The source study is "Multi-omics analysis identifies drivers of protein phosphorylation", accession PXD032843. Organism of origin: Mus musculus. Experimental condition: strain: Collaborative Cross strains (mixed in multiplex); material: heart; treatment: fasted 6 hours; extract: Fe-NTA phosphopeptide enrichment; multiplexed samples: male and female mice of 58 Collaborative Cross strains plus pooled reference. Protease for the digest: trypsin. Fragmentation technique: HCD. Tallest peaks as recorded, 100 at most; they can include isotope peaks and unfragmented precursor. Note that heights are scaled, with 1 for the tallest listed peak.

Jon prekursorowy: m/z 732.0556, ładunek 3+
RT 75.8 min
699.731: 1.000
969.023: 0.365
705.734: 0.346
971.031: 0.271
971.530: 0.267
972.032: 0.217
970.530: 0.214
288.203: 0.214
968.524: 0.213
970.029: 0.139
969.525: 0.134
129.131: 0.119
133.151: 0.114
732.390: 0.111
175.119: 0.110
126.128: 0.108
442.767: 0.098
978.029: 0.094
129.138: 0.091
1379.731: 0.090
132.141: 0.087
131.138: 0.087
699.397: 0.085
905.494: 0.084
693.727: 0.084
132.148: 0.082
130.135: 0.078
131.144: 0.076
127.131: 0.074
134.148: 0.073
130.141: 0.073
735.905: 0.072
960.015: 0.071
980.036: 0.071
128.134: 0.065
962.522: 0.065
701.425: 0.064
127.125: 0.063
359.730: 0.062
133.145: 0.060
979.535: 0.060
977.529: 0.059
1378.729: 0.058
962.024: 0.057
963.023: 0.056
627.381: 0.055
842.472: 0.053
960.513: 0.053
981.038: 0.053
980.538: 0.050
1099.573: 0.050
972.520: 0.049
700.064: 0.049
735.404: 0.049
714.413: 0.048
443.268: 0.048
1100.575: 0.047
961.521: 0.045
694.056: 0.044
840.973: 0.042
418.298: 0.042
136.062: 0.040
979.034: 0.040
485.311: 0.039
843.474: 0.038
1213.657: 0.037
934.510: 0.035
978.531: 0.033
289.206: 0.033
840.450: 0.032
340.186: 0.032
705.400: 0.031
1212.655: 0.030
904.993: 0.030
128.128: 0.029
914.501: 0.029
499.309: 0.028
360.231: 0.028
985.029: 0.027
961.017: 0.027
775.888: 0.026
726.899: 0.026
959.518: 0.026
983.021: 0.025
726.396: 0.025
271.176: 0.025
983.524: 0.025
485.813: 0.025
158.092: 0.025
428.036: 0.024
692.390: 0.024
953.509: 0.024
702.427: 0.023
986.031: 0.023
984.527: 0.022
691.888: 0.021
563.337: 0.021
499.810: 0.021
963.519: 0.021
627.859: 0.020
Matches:
  [TMTpro]-LGSRPS[Phospho]IQEQSPLELR, 0.99
Modifications: a TMTpro tag on the N-terminus and phosphorylation on S6
Formula: C85[13C]7H158N25[15N]2O32P
Monoisotopic mass: 2193.1479 Da
Mass error: -1.4 ppm
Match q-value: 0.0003
Protein match: Xin actin-binding repeat-containing protein 1 (Xirp1, O70373)
Location: 203-218
Species: Mus musculus
Measured neutral mass: 2193.145 Da
Stretches of unproven order: G2-R4, P5-S6, Q8-E9, P12-E14
Peak assignments: {"126.128": "reporter ion", "127.125": "reporter ion", "127.131": "reporter ion", "128.128": "reporter ion", "128.134": "reporter ion", "129.131": "reporter ion", "129.138": "reporter ion", "130.135": "reporter ion", "130.141": "reporter ion", "131.138": "reporter ion", "131.144": "reporter ion", "132.141": "reporter ion", "132.148": "reporter ion", "133.145": "reporter ion", "133.151": "reporter ion", "134.148": "reporter ion", "158.092": "y1-NH3+", "175.119": "y1+", "271.176": "y2-NH3+", "288.203": "y2+", "289.206": "y2+ isotope", "340.186": "internal PLE", "359.730": "b4++", "360.231": "b4++ isotope", "418.298": "b1+", "442.767": "b6-H3PO4++", "443.268": "b6-H3PO4++ isotope", "499.309": "b7-H3PO4++", "499.810": "b7-H3PO4++ isotope", "563.337": "b8-H3PO4++", "627.381": "y5+", "627.859": "b9-H3PO4++", "691.888": "b10-H3PO4++", "692.390": "b10-H3PO4++ isotope", "699.397": "p-H3PO4+++", "701.425": "b4-NH3+", "702.427": "b4-NH3+ isotope", "714.413": "y6+", "735.404": "b11-H3PO4++", "735.905": "b11-H3PO4++ isotope", "842.472": "y7+", "843.474": "y7+ isotope", "904.993": "b14-H3PO4++", "953.509": "y8-H2O+", "1099.573": "y9+", "1100.575": "y9+ isotope", "1212.655": "y10+", "1213.657": "y10+ isotope", "1378.729": "y12-H3PO4+", "1379.731": "y12-H3PO4+ isotope"}